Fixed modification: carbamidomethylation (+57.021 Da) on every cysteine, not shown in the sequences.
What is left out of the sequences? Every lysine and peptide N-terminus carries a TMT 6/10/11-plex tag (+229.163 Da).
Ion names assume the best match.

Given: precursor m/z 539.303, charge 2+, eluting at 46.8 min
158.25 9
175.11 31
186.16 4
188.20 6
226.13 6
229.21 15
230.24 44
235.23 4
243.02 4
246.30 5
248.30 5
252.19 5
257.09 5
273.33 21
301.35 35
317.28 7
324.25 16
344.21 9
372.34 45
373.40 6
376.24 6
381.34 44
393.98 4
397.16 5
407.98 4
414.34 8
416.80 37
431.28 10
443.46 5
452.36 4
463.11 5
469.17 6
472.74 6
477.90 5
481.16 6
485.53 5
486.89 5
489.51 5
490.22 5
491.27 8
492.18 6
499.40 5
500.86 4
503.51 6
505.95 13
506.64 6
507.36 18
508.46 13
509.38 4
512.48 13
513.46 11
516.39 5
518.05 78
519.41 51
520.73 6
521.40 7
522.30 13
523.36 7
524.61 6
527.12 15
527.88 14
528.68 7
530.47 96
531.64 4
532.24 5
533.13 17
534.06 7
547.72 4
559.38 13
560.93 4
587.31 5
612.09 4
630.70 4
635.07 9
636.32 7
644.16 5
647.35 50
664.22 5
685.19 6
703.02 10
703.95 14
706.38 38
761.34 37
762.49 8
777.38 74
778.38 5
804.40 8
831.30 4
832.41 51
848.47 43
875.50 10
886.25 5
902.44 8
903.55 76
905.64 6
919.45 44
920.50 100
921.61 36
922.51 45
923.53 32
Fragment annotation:
y(1)	175.11
y(2)-NH3	229.21
y(2)	246.30
a(1)	273.33
b(1)	301.35
y(3)	317.28
a(2)	344.21
b(2)	372.34
b(2) iso1	373.40
y(4)	431.28
a(3)	491.27
b(3)	519.41
p-H2O++	530.47
y(5)	559.38
b(4)	647.35
y(6)	706.38
b(5)	761.34
b(5) iso1	762.49
y(7)	777.38
y(7) iso1	778.38
b(6)	832.41
a(7)	875.50
b(7)	903.55
Proposed sequence: AAFQNAAR [99%]
Mods: only the fixed ones
Chemical formula: C44[13C]4H77N14[15N]O13
Backbone bonds with an ion: 7 of 7
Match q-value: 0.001
Protein match: Radial spoke protein 7 (PAPYR_8777, A0ABQ8UDY9)
Precursor neutral mass: 1076.591 Da
Order not shown by the fragments: none

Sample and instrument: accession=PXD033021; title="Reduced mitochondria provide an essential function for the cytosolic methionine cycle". The sample derives from Paratrimastix pyriformis. The sample was digested using trypsin. MS/MS on Orbitrap Fusion, fragmentation by CID. Fragments were measured at unit resolution, so match them within 0.5 m/z.